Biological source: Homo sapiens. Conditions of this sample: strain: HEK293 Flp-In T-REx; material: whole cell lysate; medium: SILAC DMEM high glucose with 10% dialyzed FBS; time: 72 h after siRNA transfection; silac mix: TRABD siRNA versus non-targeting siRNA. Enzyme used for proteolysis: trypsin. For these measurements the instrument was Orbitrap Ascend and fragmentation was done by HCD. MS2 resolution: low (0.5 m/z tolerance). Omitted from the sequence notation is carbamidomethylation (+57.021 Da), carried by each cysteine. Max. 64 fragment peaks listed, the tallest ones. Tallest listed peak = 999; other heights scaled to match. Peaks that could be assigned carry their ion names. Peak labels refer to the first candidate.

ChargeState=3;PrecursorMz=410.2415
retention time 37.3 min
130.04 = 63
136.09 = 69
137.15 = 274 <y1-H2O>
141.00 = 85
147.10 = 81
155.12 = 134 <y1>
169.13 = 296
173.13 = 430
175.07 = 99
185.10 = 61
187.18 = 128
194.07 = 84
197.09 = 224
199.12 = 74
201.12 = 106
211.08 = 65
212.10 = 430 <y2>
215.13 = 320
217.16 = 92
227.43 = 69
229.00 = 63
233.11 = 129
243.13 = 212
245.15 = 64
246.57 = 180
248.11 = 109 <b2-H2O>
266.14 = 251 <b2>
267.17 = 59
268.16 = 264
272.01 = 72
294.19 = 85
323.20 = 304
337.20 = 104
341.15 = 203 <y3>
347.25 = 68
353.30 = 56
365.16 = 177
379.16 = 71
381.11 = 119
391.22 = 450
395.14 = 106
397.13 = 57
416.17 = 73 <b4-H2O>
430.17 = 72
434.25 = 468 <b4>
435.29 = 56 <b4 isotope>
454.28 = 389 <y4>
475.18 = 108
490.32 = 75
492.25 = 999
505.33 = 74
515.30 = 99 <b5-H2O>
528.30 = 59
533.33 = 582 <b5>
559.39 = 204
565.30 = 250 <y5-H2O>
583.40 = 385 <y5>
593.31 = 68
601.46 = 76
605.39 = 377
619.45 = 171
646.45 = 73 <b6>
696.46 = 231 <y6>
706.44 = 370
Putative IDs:
1. K(+8)EPAVLELEGK(+8) (prob. 0.99)
Mods: a heavy SILAC label on K1 and a heavy SILAC label on K11
Elemental formula: C42[13C]12H93N9[15N]4O18
Calculated monoisotopic mass: 1227.7046 Da
Share of listed intensity explained: 34%
Bonds covered: 8 of 10
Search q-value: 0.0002
Source protein: Adenylyl cyclase-associated protein 1 (CAP1, Q01518)
Organism: Homo sapiens
Precursor neutral mass: 1227.703 Da
Residues whose order the peaks leave open: K1-E2, P3-A4